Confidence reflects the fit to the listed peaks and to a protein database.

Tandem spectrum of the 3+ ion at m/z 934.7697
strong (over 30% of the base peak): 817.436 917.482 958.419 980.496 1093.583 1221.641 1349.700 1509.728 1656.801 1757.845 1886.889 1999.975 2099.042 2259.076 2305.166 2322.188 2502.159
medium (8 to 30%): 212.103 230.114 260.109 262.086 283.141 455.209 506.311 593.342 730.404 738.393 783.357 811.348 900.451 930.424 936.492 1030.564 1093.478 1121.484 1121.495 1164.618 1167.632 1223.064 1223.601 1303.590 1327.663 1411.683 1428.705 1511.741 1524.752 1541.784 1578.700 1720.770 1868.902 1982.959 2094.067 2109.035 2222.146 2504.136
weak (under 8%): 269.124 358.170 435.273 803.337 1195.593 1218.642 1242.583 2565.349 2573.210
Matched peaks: 435.273 is y3+ +FIR, 506.311 is y4+ +A, 593.342 is y5+ +S, 730.404 is y6+ +H, 817.436 is y7+ +S, 980.496 is y8+ +Y, 1093.583 is y9+ +L, 1164.618 is y10+ +A, 1221.641 is y11+ +G, 1349.700 is y12+ +Q, 1509.728 is y13+ +C[+57.0215], 1656.801 is y14+ +F, 1757.845 is y15+ +T, 1886.889 is y16+ +E, 1999.975 is y17+ +I, 2099.042 is y18+ +V, 2259.076 is y19+ +C[+57.0215], 1223.064 is y21++ +GE, 2502.159 is y22+ +G, 2573.210 is y23+ +A, 230.114 is b3+ +AAS, 358.170 is b5+ +AG, 803.337 is b9+, 1982.959 is y17-NH3+, 1242.583 is y22-H2O++, 212.103 is b3-H2O+, 283.141 is b4-H2O+, 260.109 is int. C[+57.0215]V
First choice: AASAGGEC[+57.0215]VIETFC[+57.0215]QGALYSHSAFIR - secure, 99%
Chemical formula: C121H184N34O39S2
Calculated mass: 2801.2901 Da
Precursor error: -1.0 ppm
Intensity explained: 60%
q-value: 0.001
Protein match: ATP-grasp domain-containing protein (HWQ14_13495, A0A7H8UFI1)
Protein positions: 169-194
Taxon: Enterobacter cloacae
Neutral mass: 2801.287 Da
Order not fixed by the main ion series: A1-S3, G6-E7, F24-R26

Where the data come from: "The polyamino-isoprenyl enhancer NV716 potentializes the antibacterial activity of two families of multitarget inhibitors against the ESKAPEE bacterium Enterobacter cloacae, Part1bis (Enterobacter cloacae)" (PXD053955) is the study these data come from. The sample material stems from Enterobacter cloacae. Recorded for this sample: strain: ATCC 23355; material: cell lysate; extract: streptavidin enrichment of click-labelled proteins. Digested with trypsin. Which instrument? Q Exactive Plus. Fragments with a clear isotope pattern were recalculated as singly charged ions.